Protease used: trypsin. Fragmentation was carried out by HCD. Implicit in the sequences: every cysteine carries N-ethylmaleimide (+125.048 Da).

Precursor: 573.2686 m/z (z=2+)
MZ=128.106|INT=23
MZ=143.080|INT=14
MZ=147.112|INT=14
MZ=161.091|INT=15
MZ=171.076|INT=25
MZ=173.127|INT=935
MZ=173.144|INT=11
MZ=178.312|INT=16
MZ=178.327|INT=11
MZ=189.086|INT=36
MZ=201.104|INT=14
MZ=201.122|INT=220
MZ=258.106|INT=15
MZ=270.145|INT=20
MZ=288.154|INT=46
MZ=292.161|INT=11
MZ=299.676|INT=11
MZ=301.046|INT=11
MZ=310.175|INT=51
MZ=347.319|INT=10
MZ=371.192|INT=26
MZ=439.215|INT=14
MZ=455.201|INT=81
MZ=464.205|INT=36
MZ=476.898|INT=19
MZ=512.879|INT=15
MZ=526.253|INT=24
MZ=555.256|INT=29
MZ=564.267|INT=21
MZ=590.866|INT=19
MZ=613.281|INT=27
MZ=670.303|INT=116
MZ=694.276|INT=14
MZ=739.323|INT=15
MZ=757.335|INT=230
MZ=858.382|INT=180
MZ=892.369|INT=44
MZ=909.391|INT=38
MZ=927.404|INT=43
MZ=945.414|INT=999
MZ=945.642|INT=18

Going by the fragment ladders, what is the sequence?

The precursor, m/z 573.2686 with charge state 2+, has neutral mass 1144.523 Da.

Here is the y series, read from the C-terminus and starting from water plus a proton (19.018):
y1 147.112: +128.094 = K
y2 310.175: +163.063 = Y
y3 439.215: +129.040 = E
y4 526.253: +87.038 = S
y5 613.281: +87.028 = S
y6 670.303: +57.022 = G
y7 757.335: +87.032 = S
y8 858.382: +101.047 = T
y9 945.414: +87.032 = S
Delta (MH+ - last y): 200.12 = possibly L/I + S, or T + V

Reading the b ions from the N-terminus, with a proton (1.007) as the start:
b2 201.122: +200.115 = possibly L/I + S, or T + V
b3 288.154: +87.032 = S

What the steps support is {200.115}STSGSSEYK; they leave the rest open.

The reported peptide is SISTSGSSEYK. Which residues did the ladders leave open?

200.115 = SI (calculated 200.116)
The whole peptide comes to 1144.525 Da, against 1144.523 measured.

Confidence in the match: 0.99
What each peak is:
- 945.414: y9
- 173.127: a2
- 757.335: y7
- 201.122: b2
- 858.382: y8
- 670.303: y6
- 310.175: y2
- 288.154: b3
- 927.404: y9-H2O
- 189.086: internal ST
- 464.205: y9-H2O^2
- 613.281: y5
- 371.192: b4-H2O
- 171.076: internal ST-H2O
- 526.253: y4
- 564.267: parent-H2O^2
- 270.145: b3-H2O
- 161.091: internal ST-CO
- 739.323: y7-H2O
- 147.112: y1
- 439.215: y3